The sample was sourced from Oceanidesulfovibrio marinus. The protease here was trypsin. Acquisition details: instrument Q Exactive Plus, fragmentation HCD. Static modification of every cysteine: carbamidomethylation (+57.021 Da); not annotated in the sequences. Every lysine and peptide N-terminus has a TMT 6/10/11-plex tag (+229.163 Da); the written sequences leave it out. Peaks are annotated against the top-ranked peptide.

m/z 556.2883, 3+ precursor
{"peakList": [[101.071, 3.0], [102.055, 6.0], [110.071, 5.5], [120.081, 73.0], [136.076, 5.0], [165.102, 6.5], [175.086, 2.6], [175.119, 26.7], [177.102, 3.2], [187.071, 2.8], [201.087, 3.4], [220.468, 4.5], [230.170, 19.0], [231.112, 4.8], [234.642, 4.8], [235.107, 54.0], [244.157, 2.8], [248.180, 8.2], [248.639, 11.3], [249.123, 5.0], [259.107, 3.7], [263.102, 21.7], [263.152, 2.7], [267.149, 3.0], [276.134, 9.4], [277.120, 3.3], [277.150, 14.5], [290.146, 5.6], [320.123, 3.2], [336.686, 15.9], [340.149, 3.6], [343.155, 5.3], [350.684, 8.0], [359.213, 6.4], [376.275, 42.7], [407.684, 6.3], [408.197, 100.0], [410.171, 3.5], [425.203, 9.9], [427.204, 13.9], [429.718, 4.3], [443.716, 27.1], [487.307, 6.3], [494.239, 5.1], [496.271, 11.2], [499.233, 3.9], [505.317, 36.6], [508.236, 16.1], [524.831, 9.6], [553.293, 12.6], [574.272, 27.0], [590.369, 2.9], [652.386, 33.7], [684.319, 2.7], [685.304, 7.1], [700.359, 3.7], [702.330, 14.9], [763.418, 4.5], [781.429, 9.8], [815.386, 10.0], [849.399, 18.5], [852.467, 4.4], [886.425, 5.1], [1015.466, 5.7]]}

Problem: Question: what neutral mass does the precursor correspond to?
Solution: 1665.843 Da, obtained as 3 × (m/z − 1.00728).

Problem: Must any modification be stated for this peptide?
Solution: No, there is none to report.

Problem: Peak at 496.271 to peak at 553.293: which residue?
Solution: They sit 57.022 apart, and that matches glycine (G) (residue mass 57.021).

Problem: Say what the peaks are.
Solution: 102.06 -> immonium E, 110.07 -> immonium H, 120.08 -> immonium F, 187.07 -> internal DA, 201.09 -> internal AE, 230.17 -> whole tag, 235.11 -> internal FD-CO, 244.16 -> y(2)-H2O^2, 248.64 -> b(2)^2, 249.12 -> internal EF-CO, 259.11 -> internal EF-H2O, 263.10 -> internal FD, 277.12 -> internal EF, 277.15 -> b(3)^2, 320.12 -> internal GFD, 350.68 -> b(4)^2, 359.21 -> b(1), 376.28 -> y(1), 408.20 -> b(5)^2, 443.72 -> b(6)^2, 487.31 -> y(2)-H2O, 496.27 -> b(2), 499.23 -> b(7)-H2O^2, 505.32 -> y(2), 508.24 -> b(7)^2, 553.29 -> b(3), 652.39 -> y(3), 700.36 -> b(4), 763.42 -> y(4)-H2O, 781.43 -> y(4), 815.39 -> b(5), 852.47 -> y(5), 886.43 -> b(6), 1015.47 -> b(7)

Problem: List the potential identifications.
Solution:
1) EHGFDAEFEK [0.99]